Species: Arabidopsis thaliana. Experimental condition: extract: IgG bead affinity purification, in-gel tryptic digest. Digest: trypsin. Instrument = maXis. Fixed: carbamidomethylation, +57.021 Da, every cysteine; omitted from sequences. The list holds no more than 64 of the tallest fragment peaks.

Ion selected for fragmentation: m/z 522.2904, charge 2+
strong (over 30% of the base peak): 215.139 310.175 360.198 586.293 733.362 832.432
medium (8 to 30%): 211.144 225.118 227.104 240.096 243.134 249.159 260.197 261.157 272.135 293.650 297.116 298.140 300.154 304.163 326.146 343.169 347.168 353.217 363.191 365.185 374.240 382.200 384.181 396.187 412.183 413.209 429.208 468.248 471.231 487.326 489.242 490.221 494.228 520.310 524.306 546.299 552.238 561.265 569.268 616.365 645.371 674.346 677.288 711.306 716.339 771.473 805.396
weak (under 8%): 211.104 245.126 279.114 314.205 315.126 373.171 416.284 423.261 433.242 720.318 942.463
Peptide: EQGIEILNK
Certainty: good
Close rivals: none
PTMs: none; Molecular formula: C45H78N12O16; Calculated mass: 1042.5659 Da; Mass error: +0.4 ppm; Share of listed intensity explained: 8%; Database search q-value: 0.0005; Measured neutral mass: 1042.566 Da; Order not fixed by the main ion series: E1-G3, N8-K9
Identified fragments: y2+ 261.16; y3+ 374.24; y4+ 487.33; y5+ 616.37; b3+ 315.13; b2-H2O+ 240.10; b3-H2O+ 297.12